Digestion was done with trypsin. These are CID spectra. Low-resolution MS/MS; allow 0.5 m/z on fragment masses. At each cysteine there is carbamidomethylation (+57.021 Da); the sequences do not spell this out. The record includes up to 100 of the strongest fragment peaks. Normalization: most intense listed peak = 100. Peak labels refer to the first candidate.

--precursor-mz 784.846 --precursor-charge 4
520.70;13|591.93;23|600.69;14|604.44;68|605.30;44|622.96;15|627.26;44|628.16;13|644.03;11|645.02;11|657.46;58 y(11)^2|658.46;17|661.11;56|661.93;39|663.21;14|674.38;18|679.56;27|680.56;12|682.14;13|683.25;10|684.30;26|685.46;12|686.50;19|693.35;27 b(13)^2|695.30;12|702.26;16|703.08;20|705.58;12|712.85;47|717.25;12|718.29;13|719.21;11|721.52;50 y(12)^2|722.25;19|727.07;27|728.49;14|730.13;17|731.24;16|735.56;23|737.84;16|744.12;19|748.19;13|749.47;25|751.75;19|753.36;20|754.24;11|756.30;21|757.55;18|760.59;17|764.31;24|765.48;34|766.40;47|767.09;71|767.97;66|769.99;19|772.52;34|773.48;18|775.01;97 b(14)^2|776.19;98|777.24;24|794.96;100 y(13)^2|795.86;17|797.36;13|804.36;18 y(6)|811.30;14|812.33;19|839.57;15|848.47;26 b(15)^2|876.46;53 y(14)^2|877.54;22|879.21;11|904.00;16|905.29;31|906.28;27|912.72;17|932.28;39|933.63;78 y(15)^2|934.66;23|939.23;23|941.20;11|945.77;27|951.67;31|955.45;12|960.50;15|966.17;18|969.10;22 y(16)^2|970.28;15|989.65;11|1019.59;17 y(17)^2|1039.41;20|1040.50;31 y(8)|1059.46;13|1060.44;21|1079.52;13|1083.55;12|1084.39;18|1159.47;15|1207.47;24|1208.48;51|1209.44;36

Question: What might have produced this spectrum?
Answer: DGLMATHDEETANYFQGTDVHCVLCPR (99%)

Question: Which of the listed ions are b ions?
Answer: b13, b14 and b15.